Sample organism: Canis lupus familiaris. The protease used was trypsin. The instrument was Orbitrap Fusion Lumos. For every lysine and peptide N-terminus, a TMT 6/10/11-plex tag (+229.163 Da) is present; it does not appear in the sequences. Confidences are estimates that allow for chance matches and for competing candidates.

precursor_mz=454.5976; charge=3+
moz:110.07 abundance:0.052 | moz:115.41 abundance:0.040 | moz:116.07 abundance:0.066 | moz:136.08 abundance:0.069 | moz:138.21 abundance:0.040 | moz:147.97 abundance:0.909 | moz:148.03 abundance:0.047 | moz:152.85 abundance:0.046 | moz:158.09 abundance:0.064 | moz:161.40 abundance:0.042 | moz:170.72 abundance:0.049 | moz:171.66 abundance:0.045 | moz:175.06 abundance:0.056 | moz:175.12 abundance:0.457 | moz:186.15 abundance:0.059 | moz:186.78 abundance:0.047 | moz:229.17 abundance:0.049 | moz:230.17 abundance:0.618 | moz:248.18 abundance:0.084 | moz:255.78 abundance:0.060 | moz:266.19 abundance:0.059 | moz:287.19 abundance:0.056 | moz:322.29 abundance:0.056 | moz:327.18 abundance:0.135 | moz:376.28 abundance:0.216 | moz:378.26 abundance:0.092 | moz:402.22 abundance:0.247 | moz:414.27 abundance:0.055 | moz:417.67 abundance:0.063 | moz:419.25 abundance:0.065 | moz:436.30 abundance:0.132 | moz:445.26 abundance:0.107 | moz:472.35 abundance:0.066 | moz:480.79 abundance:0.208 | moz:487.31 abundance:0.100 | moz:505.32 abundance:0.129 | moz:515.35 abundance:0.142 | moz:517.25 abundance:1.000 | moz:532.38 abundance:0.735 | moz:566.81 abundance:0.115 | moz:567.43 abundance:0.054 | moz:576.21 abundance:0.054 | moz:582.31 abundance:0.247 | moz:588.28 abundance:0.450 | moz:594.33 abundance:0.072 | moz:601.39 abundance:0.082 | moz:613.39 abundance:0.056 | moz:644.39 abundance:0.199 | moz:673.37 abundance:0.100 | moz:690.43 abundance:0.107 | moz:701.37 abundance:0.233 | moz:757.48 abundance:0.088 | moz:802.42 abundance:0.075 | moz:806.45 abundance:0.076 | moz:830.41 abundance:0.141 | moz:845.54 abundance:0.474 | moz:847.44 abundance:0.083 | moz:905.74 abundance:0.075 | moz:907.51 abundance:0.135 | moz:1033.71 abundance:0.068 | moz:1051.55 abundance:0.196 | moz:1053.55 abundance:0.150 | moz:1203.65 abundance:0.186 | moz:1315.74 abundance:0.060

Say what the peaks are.
m/z 517.25: b3
m/z 532.38: y2
m/z 230.17: tag ion
m/z 845.54: y5
m/z 175.12: y1
m/z 588.28: b4
m/z 402.22: b2
m/z 701.37: b5
m/z 480.79: y6^2+
m/z 644.39: y3-NH3
m/z 515.35: y2-NH3
m/z 830.41: b6
m/z 673.37: a5
m/z 487.31: EK internal
m/z 757.48: y4-NH3
m/z 802.42: a6
m/z 158.09: y1-NH3
m/z 287.19: b1
m/z 414.27: y5-H2O^2+

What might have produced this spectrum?
GDDALEKR
Est. probability: 99%